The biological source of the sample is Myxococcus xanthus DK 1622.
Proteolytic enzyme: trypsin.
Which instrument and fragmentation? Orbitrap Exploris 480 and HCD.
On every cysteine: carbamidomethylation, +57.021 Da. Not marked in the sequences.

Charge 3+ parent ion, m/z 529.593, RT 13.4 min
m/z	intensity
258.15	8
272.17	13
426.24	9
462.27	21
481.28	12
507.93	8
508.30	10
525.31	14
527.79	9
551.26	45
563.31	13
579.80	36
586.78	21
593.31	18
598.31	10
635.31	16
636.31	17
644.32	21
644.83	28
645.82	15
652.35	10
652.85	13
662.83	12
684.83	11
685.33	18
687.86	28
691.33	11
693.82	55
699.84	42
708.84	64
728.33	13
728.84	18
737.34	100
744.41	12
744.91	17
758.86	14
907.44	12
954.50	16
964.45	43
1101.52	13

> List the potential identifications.
LSDVAHGGEQMSTVR
Confidence: confident

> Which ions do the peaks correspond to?
y4 462.27
y5 593.31
y8 907.44
y9 964.45
y10 1101.52
y10++ 551.26
y11++ 586.78
y12++ 636.31
y13++ 693.82
y14++ 737.34
y14-H2O++ 728.33
y14-NH3++ 728.84

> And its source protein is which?
ABC transporter, permease protein (MXAN_4173, Q1D4S5), residues 116 to 130.

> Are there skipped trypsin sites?
None were missed.

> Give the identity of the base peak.
The ion y14++ gives the peak at m/z 737.34; it corresponds to the last 14 residues (SDVAHGGEQMSTVR), charge 2+.